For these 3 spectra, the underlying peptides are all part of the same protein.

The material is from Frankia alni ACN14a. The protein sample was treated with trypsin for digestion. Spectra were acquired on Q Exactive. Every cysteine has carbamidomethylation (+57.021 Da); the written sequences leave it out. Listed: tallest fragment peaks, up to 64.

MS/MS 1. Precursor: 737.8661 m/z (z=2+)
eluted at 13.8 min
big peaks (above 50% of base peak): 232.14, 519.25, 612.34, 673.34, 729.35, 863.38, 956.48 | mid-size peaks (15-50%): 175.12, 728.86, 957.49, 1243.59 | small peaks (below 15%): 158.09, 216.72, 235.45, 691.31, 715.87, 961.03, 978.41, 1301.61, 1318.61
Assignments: 175.12 = y1 +R, 232.14 = y2 +G, 519.25 = y5 +SAE, 691.31 = y7 +GD, 863.38 = y9 +TA, 978.41 = y10 +D, 1318.61 = y13 +LVQ, 612.34 = b5, 956.48 = b9, 1243.59 = b12 +SAE, 158.09 = y1-NH3, 1301.61 = y13-NH3, 728.86 = precursor-H2O^2, 729.35 = precursor-NH3^2
Candidate sequences:
* RLVQDTAGDSAEGR 0.99

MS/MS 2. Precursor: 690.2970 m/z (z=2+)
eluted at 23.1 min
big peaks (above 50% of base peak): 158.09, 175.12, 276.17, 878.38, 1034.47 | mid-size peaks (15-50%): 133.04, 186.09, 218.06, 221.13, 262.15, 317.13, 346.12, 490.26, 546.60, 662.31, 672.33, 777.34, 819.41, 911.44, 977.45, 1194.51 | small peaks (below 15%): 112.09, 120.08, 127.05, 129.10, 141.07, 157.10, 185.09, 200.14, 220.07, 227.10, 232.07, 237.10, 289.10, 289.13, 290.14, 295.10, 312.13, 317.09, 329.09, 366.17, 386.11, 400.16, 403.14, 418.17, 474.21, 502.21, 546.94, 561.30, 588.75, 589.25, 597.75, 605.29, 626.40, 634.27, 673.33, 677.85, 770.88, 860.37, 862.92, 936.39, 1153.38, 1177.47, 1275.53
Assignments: 175.12 = y1 +R, 290.14 = y2 +D, 490.26 = y4 +SL, 605.29 = y5 +D, 662.31 = y6 +G, 777.34 = y7 +D, 878.38 = y8 +T, 977.45 = y9 +V, 1034.47 = y10 +G, 1194.51 = y11 +C, 597.75 = y11^2, 186.09 = b2 +NA, 346.12 = b3 +C, 403.14 = b4 +G, 502.21 = b5 +V, 860.37 = y8-H2O, 1177.47 = y11-NH3, 588.75 = y11-H2O^2, 329.09 = b3-NH3, 386.11 = b4-NH3, 158.09 = a2, 474.21 = a5, 129.10 = int(GV-CO), 157.10 = int(GV), 218.06 = int(CG), 232.07 = int(AC), 289.10 = int(ACG), 317.13 = int(CGV), 418.17 = int(CGVT), 112.09 = Imm-R-NH3, 133.04 = Imm-C(cam), 589.25 = y11-H2O^2+i
Candidate sequences:
* NACGVTDGDSLDR 0.99

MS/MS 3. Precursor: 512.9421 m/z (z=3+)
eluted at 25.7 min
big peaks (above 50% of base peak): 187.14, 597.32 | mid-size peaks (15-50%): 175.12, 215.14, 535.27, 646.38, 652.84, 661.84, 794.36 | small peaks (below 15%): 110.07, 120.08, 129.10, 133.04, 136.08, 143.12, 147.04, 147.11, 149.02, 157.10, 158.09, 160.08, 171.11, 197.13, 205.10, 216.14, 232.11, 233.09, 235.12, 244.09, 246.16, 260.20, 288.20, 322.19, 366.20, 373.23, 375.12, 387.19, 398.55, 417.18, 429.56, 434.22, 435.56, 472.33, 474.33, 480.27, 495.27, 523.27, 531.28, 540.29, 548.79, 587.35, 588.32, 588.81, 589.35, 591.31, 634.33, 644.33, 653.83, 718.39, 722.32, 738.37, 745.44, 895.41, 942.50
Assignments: 175.12 = y1 +R, 246.16 = y2 +A, 472.33 = y4 +LL, 587.35 = y5 +D, 480.27 = y8^2 +TRD, 548.79 = y9^2 +H, 597.32 = y10^2 +P, 398.55 = y10^3, 661.84 = y11^2 +E, 718.39 = y12^2 +L, 215.14 = b2 +TL, 158.09 = y1-NH3, 942.50 = y8-NH3, 540.29 = y9-NH3^2, 588.32 = y10-H2O^2, 588.81 = y10-NH3^2, 652.84 = y11-H2O^2, 197.13 = b2-H2O, 187.14 = a2, 235.12 = int(PH), 722.32 = int(PHTRDD), 110.07 = Imm-H
Candidate sequences:
* TLEPHTRDDLLAR 0.99

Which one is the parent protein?
Adenylate cyclase (FRAAL6555, Q0RBK6).

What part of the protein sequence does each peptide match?
RLVQDTAGDSAEGR (132-145), NACGVTDGDSLDR (322-334), TLEPHTRDDLLAR (492-504).

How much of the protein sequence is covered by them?
3% of the protein: 40 of 1282 residues.